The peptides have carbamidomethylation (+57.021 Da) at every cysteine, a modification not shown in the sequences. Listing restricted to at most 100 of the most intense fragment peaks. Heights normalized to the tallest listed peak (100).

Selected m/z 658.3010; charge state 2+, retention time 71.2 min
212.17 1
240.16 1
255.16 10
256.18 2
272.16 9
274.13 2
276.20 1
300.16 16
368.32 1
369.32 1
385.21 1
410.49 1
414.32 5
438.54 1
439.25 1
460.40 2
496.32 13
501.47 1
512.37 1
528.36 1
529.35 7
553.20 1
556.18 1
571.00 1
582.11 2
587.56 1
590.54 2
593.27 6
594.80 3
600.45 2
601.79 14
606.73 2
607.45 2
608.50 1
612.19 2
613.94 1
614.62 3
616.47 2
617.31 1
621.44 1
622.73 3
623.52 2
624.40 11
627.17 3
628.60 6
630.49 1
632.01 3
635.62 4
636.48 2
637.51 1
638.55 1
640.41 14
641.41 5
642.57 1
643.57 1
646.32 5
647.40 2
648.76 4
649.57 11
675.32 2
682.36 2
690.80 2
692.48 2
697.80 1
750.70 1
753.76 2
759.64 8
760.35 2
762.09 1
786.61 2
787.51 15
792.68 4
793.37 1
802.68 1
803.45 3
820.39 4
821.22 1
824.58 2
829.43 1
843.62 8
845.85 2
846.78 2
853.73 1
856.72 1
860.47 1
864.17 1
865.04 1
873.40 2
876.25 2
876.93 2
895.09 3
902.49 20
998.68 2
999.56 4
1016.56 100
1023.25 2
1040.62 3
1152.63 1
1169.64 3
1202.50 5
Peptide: LWNDYQGYEK
Reliability: firm, 99%
Competing matches: none close
Mods: none; Chemical formula: C61H82N14O19; Precursor error: -0.5 ppm; Explained intensity: 56%; Protein's organism: Staphylococcus aureus; Measured neutral mass: 1314.587 Da; Order not shown by the fragments: G7-Y8
Fragment assignments:
496.32  y4
624.40  y5
787.51  y6
902.49  y7
1016.56  y8
601.79  y9^2+
300.16  b2
414.32  b3
529.35  b4
692.48  b5
820.39  b6
1040.62  b8
1169.64  b9
607.45  y5-NH3
999.56  y8-NH3
803.45  b6-NH3
272.16  a2
649.57  precursor-H2O^2+
608.50  y5-NH3 isotope
821.22  b6 isotope

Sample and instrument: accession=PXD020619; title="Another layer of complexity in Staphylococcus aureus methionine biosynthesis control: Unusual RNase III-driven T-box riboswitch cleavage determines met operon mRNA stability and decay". The origin of the sample is Staphylococcus aureus subsp. aureus str. Newman. Protease for the digest: trypsin. MS2 fragmentation method: CID. Expect fragment mass errors of up to 0.5 m/z.